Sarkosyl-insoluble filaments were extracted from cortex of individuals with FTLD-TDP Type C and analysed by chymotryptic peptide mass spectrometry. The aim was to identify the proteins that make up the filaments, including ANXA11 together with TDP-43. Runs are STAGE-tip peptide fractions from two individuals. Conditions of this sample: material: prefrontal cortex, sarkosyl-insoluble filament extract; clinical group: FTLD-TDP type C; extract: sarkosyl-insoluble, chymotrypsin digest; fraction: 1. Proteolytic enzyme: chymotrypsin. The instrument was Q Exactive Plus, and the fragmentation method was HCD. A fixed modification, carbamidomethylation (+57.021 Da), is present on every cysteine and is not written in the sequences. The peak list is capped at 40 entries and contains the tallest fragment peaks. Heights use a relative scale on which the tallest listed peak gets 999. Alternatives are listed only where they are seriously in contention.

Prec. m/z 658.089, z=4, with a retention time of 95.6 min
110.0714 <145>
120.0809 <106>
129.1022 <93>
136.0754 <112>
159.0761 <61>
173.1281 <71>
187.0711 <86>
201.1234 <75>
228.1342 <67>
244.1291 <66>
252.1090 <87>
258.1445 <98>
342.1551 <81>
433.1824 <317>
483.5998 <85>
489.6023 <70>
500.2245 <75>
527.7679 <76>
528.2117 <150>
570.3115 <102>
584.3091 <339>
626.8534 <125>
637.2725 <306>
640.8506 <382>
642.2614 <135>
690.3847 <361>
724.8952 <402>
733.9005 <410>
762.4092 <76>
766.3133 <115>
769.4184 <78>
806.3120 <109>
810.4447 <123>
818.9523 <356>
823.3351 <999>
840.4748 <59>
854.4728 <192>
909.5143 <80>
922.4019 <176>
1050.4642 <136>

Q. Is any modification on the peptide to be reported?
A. No modifications to list.

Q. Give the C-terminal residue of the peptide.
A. Y (tyrosine).

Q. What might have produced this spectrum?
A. DKNISPRENILVSLGAVGEGFHNY
Reliability: 0.99

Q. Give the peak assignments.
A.
110.0714: imm(H)
120.0809: imm(F)
136.0754: imm(Y)
159.0761: internal GE-CO
173.1281: internal IS-CO
187.0711: internal GE
201.1234: internal IS
228.1342: internal NI
244.1291: b2
252.1090: internal HN
258.1445: internal SLG
342.1551: internal GFH
433.1824: y3
489.6023: b13+++
527.7679: b9++
584.3091: b10++
637.2725: y5
640.8506: b11++
690.3847: b12++
724.8952: b13-H2O++
733.9005: b13++
766.3133: y6
806.3120: y7-NH3
810.4447: b15-NH3++
818.9523: b15++
823.3351: y7
854.4728: b16++
922.4019: y8
1050.4642: y10